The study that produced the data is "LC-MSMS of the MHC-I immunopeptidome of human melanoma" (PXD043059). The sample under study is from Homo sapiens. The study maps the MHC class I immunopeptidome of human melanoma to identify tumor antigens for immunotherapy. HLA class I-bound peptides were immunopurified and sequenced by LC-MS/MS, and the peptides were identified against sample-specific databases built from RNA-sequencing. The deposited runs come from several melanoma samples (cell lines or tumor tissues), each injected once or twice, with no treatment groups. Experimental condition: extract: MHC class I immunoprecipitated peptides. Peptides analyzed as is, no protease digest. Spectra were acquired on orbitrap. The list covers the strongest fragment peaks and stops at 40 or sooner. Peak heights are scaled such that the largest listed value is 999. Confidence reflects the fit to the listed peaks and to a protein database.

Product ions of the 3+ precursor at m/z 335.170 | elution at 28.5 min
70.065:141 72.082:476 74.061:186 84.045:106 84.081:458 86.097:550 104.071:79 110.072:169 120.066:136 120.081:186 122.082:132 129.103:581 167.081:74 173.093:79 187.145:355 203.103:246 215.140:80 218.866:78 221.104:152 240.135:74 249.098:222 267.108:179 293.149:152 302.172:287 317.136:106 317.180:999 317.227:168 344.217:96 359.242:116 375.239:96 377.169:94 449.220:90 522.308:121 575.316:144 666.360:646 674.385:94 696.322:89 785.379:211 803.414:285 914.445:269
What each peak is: 120.066 y1 +T; 375.239 y3 +RV; 522.308 y4 +F; 666.360 y6 +GS; 803.414 y7 +H; 785.379 b7; 914.445 y8-H2O; 173.093 a2; 72.082 imm(V); 74.061 imm(T); 84.045 imm(E-H2O); 110.072 imm(H); 120.081 imm(F)
Assignment: AEHGSFRVT
Confidence in the match: almost certain
Modifications: none
Formula: C43H66N14O14
Monoisotopic mass: 1002.4883 Da
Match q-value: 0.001
Species: Homo sapiens
Order not fixed by the main ion series: A1-E2, G4-S5